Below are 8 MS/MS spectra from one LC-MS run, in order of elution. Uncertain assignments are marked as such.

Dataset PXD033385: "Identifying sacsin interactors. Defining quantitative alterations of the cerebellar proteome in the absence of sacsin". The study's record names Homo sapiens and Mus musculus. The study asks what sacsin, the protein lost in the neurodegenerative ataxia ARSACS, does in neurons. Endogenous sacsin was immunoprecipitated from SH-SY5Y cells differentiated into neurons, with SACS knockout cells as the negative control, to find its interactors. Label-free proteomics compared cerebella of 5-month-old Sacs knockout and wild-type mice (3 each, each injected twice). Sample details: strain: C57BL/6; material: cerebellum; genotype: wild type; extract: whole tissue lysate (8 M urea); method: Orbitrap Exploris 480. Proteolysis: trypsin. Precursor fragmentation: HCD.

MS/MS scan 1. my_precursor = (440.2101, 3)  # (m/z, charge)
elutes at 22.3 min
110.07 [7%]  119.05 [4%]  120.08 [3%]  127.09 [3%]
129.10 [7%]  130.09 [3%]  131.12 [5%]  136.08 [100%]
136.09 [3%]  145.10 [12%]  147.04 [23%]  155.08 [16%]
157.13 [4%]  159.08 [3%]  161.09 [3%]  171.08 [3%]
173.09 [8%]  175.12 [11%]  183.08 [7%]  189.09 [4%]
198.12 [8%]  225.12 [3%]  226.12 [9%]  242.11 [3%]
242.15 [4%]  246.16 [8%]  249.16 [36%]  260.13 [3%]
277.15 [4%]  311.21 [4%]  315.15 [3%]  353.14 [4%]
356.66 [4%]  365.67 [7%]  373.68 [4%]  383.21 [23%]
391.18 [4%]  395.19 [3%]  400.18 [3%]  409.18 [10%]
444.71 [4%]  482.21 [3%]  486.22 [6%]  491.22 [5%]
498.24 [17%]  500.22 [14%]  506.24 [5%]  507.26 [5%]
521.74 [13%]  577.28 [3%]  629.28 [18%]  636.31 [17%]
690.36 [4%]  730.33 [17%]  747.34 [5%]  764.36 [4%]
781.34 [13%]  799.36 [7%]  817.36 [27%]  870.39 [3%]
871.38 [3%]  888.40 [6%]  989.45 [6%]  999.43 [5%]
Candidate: no peptide assigned

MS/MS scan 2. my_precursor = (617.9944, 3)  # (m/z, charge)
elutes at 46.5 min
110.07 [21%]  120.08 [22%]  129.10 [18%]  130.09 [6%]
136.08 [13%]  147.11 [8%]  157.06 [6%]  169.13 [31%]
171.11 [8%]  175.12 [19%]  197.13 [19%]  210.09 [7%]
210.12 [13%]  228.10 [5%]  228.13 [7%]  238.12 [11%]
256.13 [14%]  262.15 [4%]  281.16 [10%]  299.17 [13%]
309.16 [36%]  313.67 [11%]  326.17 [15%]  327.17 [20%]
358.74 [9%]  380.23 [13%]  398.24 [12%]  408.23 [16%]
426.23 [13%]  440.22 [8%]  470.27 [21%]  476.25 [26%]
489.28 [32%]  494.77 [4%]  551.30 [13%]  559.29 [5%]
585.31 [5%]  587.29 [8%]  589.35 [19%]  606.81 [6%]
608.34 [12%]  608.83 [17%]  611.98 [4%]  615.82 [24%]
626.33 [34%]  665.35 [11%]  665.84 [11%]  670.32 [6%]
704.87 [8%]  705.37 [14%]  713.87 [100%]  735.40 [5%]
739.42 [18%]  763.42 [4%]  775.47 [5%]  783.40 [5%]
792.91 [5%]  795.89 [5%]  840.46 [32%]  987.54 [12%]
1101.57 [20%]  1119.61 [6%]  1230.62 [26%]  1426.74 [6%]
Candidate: VAS[Dehydrated]SVPVENFTIHGGLSR
Reliability: tentative
Alternative assignments: VASS[Dehydrated]VPVENFTIHGGLSR (tentative)
Ion assignments for the first candidate:
175.12 y1
262.15 y2
489.28 y5
626.33 y6
313.67 y6^2+
739.42 y7
840.46 y8
987.54 y9
1101.57 y10
551.30 y10^2+
1230.62 y11
615.82 y11^2+
665.35 y12^2+
1426.74 y13
713.87 y13^2+
763.42 y14^2+
171.11 b2
327.17 b4
426.23 b5
606.81 y11-H2O^2+
704.87 y13-H2O^2+
705.37 y13-NH3^2+
309.16 b4-H2O
408.23 b5-H2O
299.17 a4
398.24 a5
611.98 prec-H2O^3+
157.06 S[Dehydrated]S internal
169.13 VP-CO internal
197.13 VP internal
210.09 AS[Dehydrated]S-H2O internal
228.10 AS[Dehydrated]S internal
228.13 GGL internal
238.12 S[Dehydrated]SV-H2O internal
256.13 S[Dehydrated]SV internal
326.17 PVE internal
440.22 PVEN internal
476.25 NFTI internal
587.29 PVENF internal
110.07 Imm-H
120.08 Imm-F

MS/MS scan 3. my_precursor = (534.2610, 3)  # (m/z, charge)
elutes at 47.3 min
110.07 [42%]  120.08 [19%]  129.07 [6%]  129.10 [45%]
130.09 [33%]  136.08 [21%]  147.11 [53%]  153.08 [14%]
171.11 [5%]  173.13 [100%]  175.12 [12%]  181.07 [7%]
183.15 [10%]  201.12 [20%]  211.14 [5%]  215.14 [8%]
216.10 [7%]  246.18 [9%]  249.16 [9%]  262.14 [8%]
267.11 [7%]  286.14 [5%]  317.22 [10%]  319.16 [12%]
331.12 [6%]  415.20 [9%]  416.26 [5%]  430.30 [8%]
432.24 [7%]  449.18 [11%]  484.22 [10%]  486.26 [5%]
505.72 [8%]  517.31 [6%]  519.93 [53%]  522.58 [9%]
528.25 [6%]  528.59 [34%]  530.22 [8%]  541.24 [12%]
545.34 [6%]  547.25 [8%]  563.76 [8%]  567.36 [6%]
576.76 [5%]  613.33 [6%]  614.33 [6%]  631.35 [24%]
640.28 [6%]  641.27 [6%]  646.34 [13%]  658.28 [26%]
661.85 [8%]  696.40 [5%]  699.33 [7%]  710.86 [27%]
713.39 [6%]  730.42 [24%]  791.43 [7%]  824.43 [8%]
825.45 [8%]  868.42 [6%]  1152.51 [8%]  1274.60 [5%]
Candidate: [Carbamyl]-HEGFERDLAALGDK
Reliability: tentative
Ion assignments:
147.11 y1
262.14 y2
319.16 y3
432.24 y4
646.34 y12^2+
710.86 y13^2+
181.07 b1
129.10 y1-H2O
130.09 y1-NH3
449.18 b7-NH3^2+
505.72 b8-NH3^2+
541.24 b9-NH3^2+
1152.51 b10-NH3
576.76 b10-NH3^2+
153.08 a1
528.25 prec-H2O^3+
528.59 prec-NH3^3+
110.07 Imm-H
120.08 Imm-F

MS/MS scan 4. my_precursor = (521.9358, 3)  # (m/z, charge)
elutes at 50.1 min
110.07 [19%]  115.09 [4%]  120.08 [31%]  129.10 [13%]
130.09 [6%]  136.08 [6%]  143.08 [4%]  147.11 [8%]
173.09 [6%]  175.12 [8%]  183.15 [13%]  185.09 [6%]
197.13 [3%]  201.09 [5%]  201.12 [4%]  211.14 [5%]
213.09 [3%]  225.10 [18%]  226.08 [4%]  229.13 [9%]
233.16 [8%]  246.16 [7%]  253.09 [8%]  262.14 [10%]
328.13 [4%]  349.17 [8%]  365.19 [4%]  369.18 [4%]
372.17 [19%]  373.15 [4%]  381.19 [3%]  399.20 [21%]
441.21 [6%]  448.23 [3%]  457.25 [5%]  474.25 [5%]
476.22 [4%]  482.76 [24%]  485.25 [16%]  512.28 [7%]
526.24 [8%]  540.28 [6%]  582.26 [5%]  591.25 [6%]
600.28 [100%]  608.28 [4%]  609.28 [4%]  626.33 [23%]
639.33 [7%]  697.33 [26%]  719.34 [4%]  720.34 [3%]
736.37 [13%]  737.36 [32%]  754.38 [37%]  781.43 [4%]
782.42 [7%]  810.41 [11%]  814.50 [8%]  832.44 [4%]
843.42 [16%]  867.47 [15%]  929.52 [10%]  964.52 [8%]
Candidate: QNFID[Dehydrated]PLQNLHDK
Reliability: fair
Ion assignments:
147.11 y1
262.14 y2
399.20 y3
512.28 y4
626.33 y5
754.38 y6
867.47 y7
964.52 y8
482.76 y8^2+
600.28 b5
697.33 b6
810.41 b7
129.10 y1-H2O
130.09 y1-NH3
381.19 y3-H2O
736.37 y6-H2O
737.36 y6-NH3
369.18 y6-NH3^2+
474.25 y8-NH3^2+
225.10 b2-H2O
226.08 b2-NH3
372.17 b3-H2O
373.15 b3-NH3
485.25 b4-H2O
582.26 b5-H2O
782.42 a7
183.15 PL-CO internal
211.14 PL internal
253.09 HD internal
365.19 NLH internal
110.07 Imm-H
120.08 Imm-F

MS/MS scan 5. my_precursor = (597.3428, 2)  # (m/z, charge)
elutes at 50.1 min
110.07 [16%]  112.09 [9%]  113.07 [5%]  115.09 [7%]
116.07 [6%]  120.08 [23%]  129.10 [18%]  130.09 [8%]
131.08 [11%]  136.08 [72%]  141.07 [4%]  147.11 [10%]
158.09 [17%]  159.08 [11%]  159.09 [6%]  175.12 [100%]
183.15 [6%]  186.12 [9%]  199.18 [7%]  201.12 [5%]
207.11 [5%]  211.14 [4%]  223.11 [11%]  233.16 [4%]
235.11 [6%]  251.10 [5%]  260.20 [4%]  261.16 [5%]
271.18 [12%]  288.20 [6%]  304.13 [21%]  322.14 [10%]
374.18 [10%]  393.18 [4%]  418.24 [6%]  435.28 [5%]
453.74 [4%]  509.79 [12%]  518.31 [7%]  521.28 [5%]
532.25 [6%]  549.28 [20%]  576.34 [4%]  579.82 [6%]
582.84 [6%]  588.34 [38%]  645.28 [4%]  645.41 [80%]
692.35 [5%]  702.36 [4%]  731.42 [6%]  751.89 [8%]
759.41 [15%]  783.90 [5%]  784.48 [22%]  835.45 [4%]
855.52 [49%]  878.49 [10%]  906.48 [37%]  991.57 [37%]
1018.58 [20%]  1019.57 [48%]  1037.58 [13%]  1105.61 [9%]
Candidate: ASYARPIFLR
Reliability: firm
Error: -0.5 ppm; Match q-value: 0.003; Termini: one end was not made by the enzyme
Ion assignments:
175.12 y1
288.20 y2
435.28 y3
645.41 y5
518.31 y8^2+
159.08 b2
322.14 b3
393.18 b4
549.28 b5
759.41 b7
906.48 b8
453.74 b8^2+
1019.57 b9
158.09 y1-NH3
271.18 y2-NH3
418.24 y3-NH3
784.48 y6-NH3
855.52 y7-NH3
1018.58 y8-NH3
509.79 y8-NH3^2+
1105.61 y9-NH3
141.07 b2-H2O
304.13 b3-H2O
532.25 b5-NH3
131.08 a2
521.28 a5
731.42 a7
991.57 a9
588.34 prec-H2O^2+
183.15 PI-CO internal
207.11 YA-CO internal
211.14 PI internal
223.11 SY-CO internal
233.16 IF-CO internal
235.11 YA internal
251.10 SY internal
261.16 IF internal
112.09 Imm-R-NH3
120.08 Imm-F
136.08 Imm-Y

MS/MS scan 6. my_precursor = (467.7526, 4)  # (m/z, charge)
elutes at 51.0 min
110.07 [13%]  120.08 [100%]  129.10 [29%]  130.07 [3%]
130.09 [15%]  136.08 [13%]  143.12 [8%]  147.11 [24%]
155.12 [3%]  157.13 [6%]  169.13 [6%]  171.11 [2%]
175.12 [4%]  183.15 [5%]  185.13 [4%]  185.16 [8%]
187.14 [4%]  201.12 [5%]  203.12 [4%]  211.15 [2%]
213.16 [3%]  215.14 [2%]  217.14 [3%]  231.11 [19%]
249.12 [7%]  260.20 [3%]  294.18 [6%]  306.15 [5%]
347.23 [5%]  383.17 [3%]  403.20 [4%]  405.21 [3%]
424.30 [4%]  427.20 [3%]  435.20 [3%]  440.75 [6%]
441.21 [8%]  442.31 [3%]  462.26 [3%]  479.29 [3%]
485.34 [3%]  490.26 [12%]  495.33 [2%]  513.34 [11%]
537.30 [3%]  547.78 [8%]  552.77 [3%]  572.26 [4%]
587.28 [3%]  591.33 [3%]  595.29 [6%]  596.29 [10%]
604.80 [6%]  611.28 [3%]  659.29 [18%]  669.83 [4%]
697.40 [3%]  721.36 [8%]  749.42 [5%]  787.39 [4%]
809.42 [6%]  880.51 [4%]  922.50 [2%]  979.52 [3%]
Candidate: KVITAFNDGLN[Ammonia-loss]HLDSLK
Reliability: fair
Ion assignments:
147.11 y1
260.20 y2
347.23 y3
462.26 y4
809.42 y7
405.21 y7^2+
922.50 y8
979.52 y9
490.26 y9^2+
547.78 y10^2+
604.80 y11^2+
442.31 b4
513.34 b5
129.10 y1-H2O
130.09 y1-NH3
596.29 y11-NH3^2+
669.83 y12-NH3^2+
211.15 b2-NH3
424.30 b4-H2O
495.33 b5-H2O
143.12 GL-CO internal
171.11 GL internal
185.16 VI-CO internal
187.14 IT-CO internal
201.12 SL internal
213.16 VI internal
215.14 IT internal
110.07 Imm-H
120.08 Imm-F

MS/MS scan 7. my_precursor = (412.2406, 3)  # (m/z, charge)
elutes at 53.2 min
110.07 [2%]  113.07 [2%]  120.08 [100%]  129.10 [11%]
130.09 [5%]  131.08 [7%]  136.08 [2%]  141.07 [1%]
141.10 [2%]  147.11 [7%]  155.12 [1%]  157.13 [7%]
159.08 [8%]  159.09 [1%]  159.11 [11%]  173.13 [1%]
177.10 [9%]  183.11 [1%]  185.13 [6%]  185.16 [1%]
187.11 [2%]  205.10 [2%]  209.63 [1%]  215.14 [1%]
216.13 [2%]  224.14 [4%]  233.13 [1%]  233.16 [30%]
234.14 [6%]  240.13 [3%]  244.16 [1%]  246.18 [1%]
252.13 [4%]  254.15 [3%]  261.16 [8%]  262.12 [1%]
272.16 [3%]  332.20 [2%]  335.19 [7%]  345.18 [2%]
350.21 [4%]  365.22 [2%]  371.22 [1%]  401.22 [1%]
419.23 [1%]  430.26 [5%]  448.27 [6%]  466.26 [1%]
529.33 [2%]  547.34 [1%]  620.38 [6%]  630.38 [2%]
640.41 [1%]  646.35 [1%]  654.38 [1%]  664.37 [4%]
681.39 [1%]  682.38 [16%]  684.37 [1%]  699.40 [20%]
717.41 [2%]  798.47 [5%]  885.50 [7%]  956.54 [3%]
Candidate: unknown

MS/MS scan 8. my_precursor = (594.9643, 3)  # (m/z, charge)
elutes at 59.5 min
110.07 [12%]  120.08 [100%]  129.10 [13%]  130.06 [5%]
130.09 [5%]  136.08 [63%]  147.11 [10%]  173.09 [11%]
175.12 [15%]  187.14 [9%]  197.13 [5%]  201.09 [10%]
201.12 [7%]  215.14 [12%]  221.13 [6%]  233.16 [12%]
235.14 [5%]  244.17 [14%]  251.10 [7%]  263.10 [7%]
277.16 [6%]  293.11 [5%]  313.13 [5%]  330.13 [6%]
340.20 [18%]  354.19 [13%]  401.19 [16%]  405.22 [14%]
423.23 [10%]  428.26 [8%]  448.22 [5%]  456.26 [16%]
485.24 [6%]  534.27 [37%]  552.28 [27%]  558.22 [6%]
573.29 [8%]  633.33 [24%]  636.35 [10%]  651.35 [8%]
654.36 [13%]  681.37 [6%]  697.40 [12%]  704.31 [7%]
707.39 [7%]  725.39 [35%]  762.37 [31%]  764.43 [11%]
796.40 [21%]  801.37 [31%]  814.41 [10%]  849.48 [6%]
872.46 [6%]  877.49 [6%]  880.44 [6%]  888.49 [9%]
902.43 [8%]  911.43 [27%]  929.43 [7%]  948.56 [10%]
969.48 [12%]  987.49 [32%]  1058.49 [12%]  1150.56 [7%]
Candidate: GRELPTAFDYVEFT[Dehydrated]R
Reliability: tentative
Alternative assignments: GRELPTAFDYVE[Dehydrated]FTR (speculative); GRELPTAFD[Dehydrated]YVEFTR (speculative)
Ion assignments for the first candidate:
175.12 y1
405.22 y3
534.27 y4
633.33 y5
796.40 y6
911.43 y7
1058.49 y8
456.26 b4
277.16 b5^2+
654.36 b6
725.39 b7
872.46 b8
987.49 b9
1150.56 b10
636.35 b6-H2O
707.39 b7-H2O
354.19 b7-H2O^2+
969.48 b9-H2O
485.24 b9-H2O^2+
697.40 a7
173.09 TA internal
263.10 FD internal
120.08 Imm-F
136.08 Imm-Y